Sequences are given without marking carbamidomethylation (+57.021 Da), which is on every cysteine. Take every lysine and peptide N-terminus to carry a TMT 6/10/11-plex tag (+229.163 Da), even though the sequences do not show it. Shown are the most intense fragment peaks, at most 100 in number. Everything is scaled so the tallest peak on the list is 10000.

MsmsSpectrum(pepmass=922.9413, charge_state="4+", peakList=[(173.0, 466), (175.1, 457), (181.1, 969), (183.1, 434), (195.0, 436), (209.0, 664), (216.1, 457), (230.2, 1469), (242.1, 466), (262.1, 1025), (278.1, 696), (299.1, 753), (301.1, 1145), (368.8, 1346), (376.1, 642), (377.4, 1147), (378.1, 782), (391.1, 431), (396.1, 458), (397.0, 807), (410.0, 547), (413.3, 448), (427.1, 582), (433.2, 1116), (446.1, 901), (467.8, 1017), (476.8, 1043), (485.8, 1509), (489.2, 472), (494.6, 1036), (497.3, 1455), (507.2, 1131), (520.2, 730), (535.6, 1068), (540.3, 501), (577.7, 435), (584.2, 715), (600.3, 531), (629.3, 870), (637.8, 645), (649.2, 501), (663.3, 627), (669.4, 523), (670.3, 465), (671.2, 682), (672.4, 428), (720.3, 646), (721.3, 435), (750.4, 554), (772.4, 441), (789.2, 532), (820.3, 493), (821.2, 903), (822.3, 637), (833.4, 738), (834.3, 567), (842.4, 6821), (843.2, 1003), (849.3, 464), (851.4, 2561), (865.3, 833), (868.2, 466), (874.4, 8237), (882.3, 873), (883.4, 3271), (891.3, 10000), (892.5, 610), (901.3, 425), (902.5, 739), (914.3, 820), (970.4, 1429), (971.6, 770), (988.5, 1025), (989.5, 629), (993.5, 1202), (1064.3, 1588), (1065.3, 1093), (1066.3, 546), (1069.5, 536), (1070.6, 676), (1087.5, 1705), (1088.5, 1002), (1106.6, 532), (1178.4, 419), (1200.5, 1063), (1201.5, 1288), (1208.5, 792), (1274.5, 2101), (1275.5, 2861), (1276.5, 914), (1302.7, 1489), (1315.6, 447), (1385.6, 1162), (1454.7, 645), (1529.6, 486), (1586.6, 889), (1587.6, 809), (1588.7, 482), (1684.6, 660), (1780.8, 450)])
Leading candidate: APVSSTESVIQSNT[+79.9663]PTPPPSQPLNETAEEESR
Reliability: 55%
Next best: APVSSTESVIQSNTPT[+79.9663]PPPSQPLNETAEEESR (confidence 30%); APVSSTESVIQS[+79.9663]NTPTPPPSQPLNETAEEESR (confidence 15%)
Same sequence; the site is what is uncertain.
Protein's organism: Homo sapiens; Observed mass: 3687.736 Da
Fragment annotation under the best match:
175.1: y1
262.1: y2
301.1: b1
391.1: y3
497.3: b3
520.2: y4
584.2: b4
637.8: y11++
649.2: y5
671.2: b5
720.3: y6
772.4: b6
821.2: y7
842.4: y15++
883.4: b7-H2O
891.3: y16++
901.3: b7
970.4: b8-H2O
971.6: b8-H2O M+1
988.5: b8
989.5: b8 M+1
1064.3: y9
1065.3: y9 M+1
1069.5: b9-H2O
1087.5: b9
1088.5: b9 M+1
1200.5: b10
1274.5: y11
1385.6: b25-H3PO4++ or y25-H2O++
1529.6: b13
1586.6: y14
1587.6: y14 M+1
1780.8: y16

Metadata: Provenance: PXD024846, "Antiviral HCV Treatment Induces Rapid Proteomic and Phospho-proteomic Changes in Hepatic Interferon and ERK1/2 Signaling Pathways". The sample analysed here came from Homo sapiens. Recorded for this sample: material: liver biopsy; clinical group: chronic hepatitis C virus infection; treatment: before and after direct-acting antiviral therapy mixed in TMT plex. Data were collected on Orbitrap Fusion. Fragment masses are of low resolution, good to about 0.5 m/z.